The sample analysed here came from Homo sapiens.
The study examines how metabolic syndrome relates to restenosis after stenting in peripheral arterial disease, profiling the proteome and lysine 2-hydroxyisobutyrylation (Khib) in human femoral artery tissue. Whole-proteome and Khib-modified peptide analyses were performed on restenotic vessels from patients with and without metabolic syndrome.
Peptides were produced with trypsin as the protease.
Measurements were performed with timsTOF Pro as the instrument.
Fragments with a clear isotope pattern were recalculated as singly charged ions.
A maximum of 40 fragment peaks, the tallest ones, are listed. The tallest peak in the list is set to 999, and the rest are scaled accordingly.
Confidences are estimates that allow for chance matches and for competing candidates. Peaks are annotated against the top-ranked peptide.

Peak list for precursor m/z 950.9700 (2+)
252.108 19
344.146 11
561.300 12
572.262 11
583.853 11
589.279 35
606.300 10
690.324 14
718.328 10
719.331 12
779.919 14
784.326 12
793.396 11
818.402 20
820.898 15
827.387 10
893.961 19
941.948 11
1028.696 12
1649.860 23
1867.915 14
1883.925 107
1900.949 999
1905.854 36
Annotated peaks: 1649.860: y15, 893.961: y16²⁺, 252.108: b2, 589.279: b5, 718.328: b6, 827.387: b15²⁺, 572.262: b5-NH3, 818.402: b15-H2O²⁺, 1900.949: precursor
Proposed sequence: NHSLHETSSVFVDSLTK - leaning
Observed mass: 1899.925 Da